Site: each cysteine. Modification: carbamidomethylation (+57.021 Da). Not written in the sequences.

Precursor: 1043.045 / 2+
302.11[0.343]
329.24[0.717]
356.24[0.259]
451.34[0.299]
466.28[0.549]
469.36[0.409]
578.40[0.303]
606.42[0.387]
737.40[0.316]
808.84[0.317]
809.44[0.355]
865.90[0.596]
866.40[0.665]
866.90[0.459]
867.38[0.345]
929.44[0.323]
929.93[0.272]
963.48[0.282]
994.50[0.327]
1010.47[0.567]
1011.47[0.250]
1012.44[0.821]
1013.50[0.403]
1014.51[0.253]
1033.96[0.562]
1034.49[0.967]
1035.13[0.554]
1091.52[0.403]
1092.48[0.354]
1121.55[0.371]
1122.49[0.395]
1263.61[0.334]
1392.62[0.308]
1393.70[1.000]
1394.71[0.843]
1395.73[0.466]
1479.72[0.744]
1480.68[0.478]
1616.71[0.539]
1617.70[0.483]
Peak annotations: 329.24 (y(3) +PGR), 466.28 (y(4) +H), 737.40 (y(7) +AAE), 963.48 (y(9) +LL), 1091.52 (y(10) +Q), 1263.61 (y(12) +GD), 1392.62 (y(13) +E), 1479.72 (y(14) +S), 1616.71 (y(15) +H), 808.84 (y(15)++), 865.90 (y(16)++ +L), 929.44 (y(17)++ +K), 356.24 (b(3) +INK), 469.36 (b(4) +L), 606.42 (b(5) +H), 994.50 (b(9)), 1122.49 (b(10) +Q), 451.34 (b(4)-H2O), 578.40 (a(5)), 1033.96 (prec-H2O++), 1092.48 (y(10) 13C), 1480.68 (y(14) 13C), 1617.70 (y(15) 13C)
Best hit: INKLHSEGDQLLAAEHPGR - 0.99
Elemental formula: C89H145N29O29
Theoretical neutral mass: 2084.0763 Da
Matched intensity: 52%
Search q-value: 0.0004
Source protein: Periplakin (PPL, O60437)
Order taken from the database: I1-N2, G8-D9, A13-E15, P17-R19

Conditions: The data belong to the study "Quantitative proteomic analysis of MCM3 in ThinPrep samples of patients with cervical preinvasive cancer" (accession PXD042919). Source species: Homo sapiens. Pilot clinical proteomics study testing whether proteins measured in residual ThinPrep cervical cytology samples (notably MCM3 and EVPL) can discriminate women with no lesion (NILM), ASC-US and low-grade lesion or worse (≥LSIL). These runs are the label-free DDA shotgun analyses of individual patient ThinPrep samples, measured in monthly batches on two Orbitrap instruments; targeted PRM was used for quantification. The sample: material: cervical cytology cells (ThinPrep liquid-based sample); method: Orbitrap Fusion, DDA. Cleaved with trypsin. Fragments were measured at unit resolution, so match them within 0.5 m/z.